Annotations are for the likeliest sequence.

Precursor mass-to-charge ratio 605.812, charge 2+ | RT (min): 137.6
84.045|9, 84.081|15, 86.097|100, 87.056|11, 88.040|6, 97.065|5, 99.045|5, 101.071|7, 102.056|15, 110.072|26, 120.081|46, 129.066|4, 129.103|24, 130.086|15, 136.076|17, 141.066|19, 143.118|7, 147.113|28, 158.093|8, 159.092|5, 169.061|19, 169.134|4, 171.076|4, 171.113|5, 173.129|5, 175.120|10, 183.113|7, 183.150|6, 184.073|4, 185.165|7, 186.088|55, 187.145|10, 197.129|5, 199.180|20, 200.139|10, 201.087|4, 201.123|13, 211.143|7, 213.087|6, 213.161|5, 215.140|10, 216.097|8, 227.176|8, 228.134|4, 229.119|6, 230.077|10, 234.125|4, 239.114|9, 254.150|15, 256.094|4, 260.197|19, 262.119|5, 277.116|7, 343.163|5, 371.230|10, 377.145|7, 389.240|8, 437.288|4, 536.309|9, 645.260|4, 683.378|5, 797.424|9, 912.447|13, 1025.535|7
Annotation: y1 147.113, y2 260.197, y3 389.240, y4 536.309, y5 683.378, y6 797.424, y7 912.447, y8 1025.535, b2 186.088, y1-H2O 129.103, y1-NH3 130.086, y3-H2O 371.230, b2-NH3 169.061, a2 158.093, NL-CO internal 200.139, LD-CO internal 201.123, NL internal 228.134, LD internal 229.119, DN internal 230.077, NF-CO internal 234.125, NF internal 262.119, FE internal 277.116, NLD internal 343.163, DNF internal 377.145, imm E-H2O 84.045, imm K-NH3 84.081, imm L/I 86.097, imm N 87.056, imm D 88.040, imm E 102.056, imm F 120.081
Candidate: ANLDNFFELK
ID confidence: very strong
PTMs: none
Calculated monoisotopic mass: 1209.6030 Da
Intensity explained: 65%
Source protein: Ankyrin repeat-containing protein F37A4.4 (F37A4.4, P41882)

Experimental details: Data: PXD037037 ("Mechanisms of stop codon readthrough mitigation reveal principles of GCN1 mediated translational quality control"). Organisms in this study: Caenorhabditis elegans and Homo sapiens. Proteins were subjected to digestion with trypsin. Mass spectrometer Q Exactive HF, fragmentation HCD.